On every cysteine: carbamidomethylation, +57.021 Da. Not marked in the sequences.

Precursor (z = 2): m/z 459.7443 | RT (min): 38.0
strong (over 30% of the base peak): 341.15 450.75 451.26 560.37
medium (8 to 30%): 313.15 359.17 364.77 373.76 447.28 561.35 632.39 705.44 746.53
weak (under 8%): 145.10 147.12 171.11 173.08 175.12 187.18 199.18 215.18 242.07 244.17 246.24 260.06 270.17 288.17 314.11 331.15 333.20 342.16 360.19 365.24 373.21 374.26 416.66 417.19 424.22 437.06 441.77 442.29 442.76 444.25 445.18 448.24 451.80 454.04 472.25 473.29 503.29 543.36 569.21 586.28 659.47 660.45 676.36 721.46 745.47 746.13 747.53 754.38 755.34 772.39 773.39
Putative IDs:
  GDSVLNSVK, probability 99%
PTMs: none; Molecular formula: C38H67N11O15; Mass error: -8.4 ppm; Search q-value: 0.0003; Protein match: Elongation factor G, mitochondrial (AB1Y20_018952, A0AB34JSS2); Position in protein: 375-383; Species: Prymnesium parvum
Explained peaks: 147.12 (y1); 246.24 (y2); 333.20 (y3); 447.28 (y4); 560.37 (y5); 659.47 (y6); 746.53 (y7); 373.76 (y7^2); 173.08 (b2); 260.06 (b3); 359.17 (b4); 472.25 (b5); 586.28 (b6); 772.39 (b8); 364.77 (y7-H2O^2); 341.15 (b4-H2O); 755.34 (b8-NH3); 331.15 (a4); 444.25 (a5); 450.75 (prec-H2O^2); 360.19 (b4+i); 448.24 (y4+i); 473.29 (b5+i); 561.35 (y5+i); 660.45 (y6+i); 747.53 (y7+i)

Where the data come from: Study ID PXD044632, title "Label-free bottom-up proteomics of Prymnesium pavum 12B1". Taxon: Prymnesium parvum. Recorded for this sample: strain: 12B1; material: lyophilized cell pellet; extract: tryptic peptides (urea/SDS lysate). Enzyme: trypsin. Fragmentation: CID; instrument: Orbitrap Fusion. Fragment tolerance: 0.5 m/z.